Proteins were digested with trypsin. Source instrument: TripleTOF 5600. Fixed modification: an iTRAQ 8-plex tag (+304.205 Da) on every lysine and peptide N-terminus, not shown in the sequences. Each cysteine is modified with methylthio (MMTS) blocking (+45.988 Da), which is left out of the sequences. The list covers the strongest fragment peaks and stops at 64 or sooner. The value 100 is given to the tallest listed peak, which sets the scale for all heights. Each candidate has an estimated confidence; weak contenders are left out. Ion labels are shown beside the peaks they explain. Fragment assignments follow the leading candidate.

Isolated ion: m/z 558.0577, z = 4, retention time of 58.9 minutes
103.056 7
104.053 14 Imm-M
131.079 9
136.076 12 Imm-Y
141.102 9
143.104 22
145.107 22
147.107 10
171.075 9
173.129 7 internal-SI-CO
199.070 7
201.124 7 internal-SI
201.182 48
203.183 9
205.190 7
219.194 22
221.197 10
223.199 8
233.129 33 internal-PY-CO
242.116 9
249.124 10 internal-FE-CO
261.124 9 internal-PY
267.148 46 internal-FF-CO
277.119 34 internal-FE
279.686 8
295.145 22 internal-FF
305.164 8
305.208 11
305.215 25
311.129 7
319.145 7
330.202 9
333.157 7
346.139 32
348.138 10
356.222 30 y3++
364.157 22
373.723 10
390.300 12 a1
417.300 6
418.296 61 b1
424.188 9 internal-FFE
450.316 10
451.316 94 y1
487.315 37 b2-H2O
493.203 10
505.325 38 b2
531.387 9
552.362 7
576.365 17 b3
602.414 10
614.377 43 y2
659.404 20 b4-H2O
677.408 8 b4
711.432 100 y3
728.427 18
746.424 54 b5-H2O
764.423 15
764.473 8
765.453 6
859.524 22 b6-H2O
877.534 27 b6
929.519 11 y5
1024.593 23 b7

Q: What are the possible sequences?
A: ISATSIFFESMPYK
Estimated probability: 99%
Other contenders: none in contention

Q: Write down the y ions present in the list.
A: y1, y2, y3 and y5.

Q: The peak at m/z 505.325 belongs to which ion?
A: The identity of the m/z 505.325 peak is b2: the first 2 residues (IS), charge 1+.

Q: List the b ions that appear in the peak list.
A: b1, b2, b3, b4, b6 and b7.

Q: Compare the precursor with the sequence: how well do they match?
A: The m/z should be 558.0576 in theory, so the error is +0.2 ppm.